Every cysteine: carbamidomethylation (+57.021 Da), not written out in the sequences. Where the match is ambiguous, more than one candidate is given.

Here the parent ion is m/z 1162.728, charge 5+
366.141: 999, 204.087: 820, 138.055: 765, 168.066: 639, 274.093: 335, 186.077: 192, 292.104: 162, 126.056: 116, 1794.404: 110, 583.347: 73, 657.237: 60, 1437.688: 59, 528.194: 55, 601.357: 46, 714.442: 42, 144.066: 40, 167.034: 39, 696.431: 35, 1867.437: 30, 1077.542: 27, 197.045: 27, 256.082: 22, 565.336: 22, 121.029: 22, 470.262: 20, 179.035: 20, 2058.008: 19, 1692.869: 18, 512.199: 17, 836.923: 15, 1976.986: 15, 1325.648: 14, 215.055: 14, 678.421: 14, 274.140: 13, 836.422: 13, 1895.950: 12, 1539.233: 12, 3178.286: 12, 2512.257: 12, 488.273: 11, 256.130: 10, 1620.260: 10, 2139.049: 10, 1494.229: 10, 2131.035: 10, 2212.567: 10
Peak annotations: -
Potential peptides: no peptide assigned

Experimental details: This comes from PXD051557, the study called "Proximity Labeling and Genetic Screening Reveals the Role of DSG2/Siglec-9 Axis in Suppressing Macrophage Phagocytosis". The sample derives from Homo sapiens. Experimental condition: strain: A375 melanoma cell line; material: cells; extract: streptavidin enrichment of biotinylated proteins. Protein digestion was performed with trypsin. Spectra from Q Exactive, fragmentation method HCD.